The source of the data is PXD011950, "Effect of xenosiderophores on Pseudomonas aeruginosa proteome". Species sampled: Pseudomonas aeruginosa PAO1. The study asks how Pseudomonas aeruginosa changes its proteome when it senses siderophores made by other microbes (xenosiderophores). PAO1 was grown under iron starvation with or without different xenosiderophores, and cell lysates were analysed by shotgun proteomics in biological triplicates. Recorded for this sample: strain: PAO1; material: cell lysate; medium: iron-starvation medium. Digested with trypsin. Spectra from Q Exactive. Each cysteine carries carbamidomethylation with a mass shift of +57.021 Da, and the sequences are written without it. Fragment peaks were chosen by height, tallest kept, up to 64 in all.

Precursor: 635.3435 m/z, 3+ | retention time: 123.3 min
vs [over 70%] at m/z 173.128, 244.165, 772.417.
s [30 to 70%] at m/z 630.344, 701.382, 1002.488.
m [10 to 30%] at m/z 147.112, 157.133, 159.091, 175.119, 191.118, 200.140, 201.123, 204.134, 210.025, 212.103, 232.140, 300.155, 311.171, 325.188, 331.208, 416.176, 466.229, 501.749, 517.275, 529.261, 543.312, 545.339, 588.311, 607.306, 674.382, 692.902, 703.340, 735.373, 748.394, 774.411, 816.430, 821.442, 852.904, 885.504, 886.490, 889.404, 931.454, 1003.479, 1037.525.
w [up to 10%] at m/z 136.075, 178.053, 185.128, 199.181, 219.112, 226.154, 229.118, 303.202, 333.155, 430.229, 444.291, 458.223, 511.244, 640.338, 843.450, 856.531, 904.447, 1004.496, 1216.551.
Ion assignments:
y(1)+ +R: 175.119
y(2)+ +G: 232.140
y(3)+ +V: 331.208
y(4)+ +I: 444.291
y(5)+ +T: 545.339
y(6)+ +E: 674.382
y(9)+ +SEF: 1037.525
b(6)+: 543.312
b(4)-H2O+: 311.171
Top candidate: GASLITPNLSEFETIVGR (confidence 0.90)
Modified residues: none
Calculated monoisotopic mass: 1903.0051 Da
From protein: Bifunctional protein HldE (hldE, Q9HUG9)
Location: 187-204
Residues the ladder does not order: G1-T6, P7-L9, S10-F12